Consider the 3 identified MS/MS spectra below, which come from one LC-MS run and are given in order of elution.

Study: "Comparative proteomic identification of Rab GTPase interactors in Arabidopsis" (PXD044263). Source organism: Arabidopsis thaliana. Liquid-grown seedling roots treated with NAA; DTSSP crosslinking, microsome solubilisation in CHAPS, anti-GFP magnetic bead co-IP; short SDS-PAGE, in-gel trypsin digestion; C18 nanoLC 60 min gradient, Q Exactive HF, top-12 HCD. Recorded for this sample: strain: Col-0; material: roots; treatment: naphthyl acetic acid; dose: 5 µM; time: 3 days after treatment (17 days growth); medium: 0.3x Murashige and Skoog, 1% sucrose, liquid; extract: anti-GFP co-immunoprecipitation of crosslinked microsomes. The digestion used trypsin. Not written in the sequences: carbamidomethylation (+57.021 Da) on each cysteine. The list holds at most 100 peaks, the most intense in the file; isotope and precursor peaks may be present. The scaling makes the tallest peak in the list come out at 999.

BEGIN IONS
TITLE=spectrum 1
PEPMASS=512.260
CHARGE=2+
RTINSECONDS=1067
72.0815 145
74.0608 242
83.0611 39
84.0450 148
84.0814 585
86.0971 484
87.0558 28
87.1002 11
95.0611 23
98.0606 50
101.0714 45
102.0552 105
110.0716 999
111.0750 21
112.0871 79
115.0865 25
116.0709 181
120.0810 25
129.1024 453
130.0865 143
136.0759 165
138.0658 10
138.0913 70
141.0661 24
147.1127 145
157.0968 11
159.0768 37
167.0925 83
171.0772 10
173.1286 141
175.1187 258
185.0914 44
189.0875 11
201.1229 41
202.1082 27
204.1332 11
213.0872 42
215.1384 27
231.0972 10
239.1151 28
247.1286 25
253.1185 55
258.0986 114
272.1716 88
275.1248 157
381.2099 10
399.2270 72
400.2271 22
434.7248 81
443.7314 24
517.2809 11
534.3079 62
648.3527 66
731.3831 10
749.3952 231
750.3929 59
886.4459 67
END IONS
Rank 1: HHTNPYVR
Confidence: 0.99
Modified residues: none; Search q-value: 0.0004
Fragment ions:
  175.1187 y1
  534.3079 y4
  648.3527 y5
  749.3952 y6
  886.4459 y7
  443.7314 y7(2+)
  275.1248 b2
  517.2809 y4-17
  731.3831 y6-18
  434.7248 y7-18(2+)
  247.1286 a2
  72.0815 immonium V
  74.0608 immonium T
  87.0558 immonium N
  110.0716 immonium H
  112.0871 immonium R-17
  136.0759 immonium Y
  111.0750 immonium H iso1
  750.3929 y6 iso1

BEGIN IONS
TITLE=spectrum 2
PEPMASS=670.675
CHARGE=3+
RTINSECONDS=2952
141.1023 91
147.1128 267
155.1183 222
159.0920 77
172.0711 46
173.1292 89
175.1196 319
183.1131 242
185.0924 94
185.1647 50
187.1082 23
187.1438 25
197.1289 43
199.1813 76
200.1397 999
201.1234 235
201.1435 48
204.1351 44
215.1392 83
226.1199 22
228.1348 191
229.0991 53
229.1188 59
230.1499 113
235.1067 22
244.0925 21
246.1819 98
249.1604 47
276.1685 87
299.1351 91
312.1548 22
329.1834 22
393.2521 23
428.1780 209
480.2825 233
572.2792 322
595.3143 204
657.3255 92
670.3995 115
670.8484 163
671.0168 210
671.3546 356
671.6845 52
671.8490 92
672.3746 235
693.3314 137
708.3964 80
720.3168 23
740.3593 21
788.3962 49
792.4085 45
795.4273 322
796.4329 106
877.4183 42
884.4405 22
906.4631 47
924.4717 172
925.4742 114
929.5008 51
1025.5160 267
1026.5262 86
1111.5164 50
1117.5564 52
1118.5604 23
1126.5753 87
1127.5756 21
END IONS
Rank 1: NITKPSNETTESLDSFVK
Confidence: 0.99
Modified residues: none; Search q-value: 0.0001
Fragment ions:
  147.1128 y1
  246.1819 y2
  393.2521 y3
  197.1289 y3(2+)
  480.2825 y4
  595.3143 y5
  708.3964 y6
  795.4273 y7
  924.4717 y8
  1025.5160 y9
  1126.5753 y10
  228.1348 b2
  329.1834 b3
  884.4405 b8
  906.4631 y8-18
  312.1548 b3-17
  200.1397 a2
  173.1292 internal SL-28
  183.1131 internal SL-18
  185.0924 internal PS
  187.1438 internal IT-28
  201.1234 internal SL
  215.1392 internal IT
  229.1188 internal LD
  230.1499 internal TK
  235.1067 internal SF
  244.0925 internal NE
  299.1351 internal PSN
  428.1780 internal PSNE
  201.1435 a2 iso1
  796.4329 y7 iso1
  925.4742 y8 iso1
  1026.5262 y9 iso1
  1127.5756 y10 iso1

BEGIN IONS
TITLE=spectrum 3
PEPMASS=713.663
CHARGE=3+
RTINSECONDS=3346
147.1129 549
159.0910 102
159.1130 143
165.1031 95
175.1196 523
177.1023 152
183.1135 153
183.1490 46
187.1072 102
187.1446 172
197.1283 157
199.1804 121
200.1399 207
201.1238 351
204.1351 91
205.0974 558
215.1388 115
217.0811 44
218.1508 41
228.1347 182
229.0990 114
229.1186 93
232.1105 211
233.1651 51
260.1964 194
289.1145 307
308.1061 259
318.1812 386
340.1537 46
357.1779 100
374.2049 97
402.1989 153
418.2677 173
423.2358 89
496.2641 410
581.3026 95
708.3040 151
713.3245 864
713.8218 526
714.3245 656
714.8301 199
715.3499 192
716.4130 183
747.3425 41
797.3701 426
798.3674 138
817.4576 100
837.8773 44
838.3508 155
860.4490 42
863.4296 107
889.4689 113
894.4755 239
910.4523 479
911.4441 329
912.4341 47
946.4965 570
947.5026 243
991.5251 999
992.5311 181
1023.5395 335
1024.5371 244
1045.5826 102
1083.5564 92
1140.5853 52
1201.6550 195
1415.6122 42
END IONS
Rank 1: FGLFCVCDGHGGSGAAQSAIK
Confidence: 0.99
Modified residues: only the fixed ones; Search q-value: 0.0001
Fragment ions:
  147.1129 y1
  260.1964 y2
  418.2677 y4
  889.4689 y10
  946.4965 y11
  1083.5564 y12
  1140.5853 y13
  1415.6122 y15
  837.8773 y17(2+)
  205.0974 b2
  318.1812 b3
  201.1238 y4-17(2+)
  177.1023 a2
  947.5026 y11 iso1